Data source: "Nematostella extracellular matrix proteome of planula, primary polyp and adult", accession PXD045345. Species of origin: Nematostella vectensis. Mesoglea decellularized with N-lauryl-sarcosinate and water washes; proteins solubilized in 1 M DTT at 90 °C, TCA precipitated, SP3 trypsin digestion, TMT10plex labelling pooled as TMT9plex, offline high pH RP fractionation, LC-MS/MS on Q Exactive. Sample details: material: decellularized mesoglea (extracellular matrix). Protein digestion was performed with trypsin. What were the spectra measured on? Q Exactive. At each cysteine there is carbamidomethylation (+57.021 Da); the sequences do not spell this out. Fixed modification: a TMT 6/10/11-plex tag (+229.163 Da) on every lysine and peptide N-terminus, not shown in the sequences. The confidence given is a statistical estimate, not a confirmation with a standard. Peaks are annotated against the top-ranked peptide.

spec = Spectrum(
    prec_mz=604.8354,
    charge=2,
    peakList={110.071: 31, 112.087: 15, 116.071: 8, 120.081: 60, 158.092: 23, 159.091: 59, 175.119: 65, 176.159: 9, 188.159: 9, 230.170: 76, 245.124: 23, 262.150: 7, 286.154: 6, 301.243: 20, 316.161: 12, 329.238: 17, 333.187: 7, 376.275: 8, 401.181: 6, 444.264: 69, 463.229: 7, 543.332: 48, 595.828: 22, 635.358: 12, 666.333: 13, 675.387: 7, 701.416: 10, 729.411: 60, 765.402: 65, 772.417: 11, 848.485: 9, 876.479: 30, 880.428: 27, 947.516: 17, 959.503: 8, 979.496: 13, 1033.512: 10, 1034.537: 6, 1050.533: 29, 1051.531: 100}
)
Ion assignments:
112.087: R-17 immonium
120.081: F immonium
158.092: y1-17
159.091: W immonium
175.119: y1
230.170: tag ion
245.124: y2-17
262.150: y2
286.154: int(VW)
301.243: a1
316.161: y3-17
329.238: b1
333.187: y3
401.181: int(DVW)
444.264: b2
463.229: y4-17
543.332: b3
595.828: parent-18^2
666.333: y5
701.416: a4
729.411: b4
765.402: y6
848.485: a5
876.479: b5
880.428: y7
947.516: b6
What it could be:
#1 VDVWFASR (confidence 99%)
Modifications: only the fixed ones; Monoisotopic mass: 1207.6552 Da; Share of listed intensity explained: 75%; Cleavages seen: 7 of 7; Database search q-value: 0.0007; From protein: Large ribosomal subunit protein uL6 (NEMVEDRAFT_v1g242566, A7S3C2); Protein positions: 55-62; Residues whose order the peaks leave open: none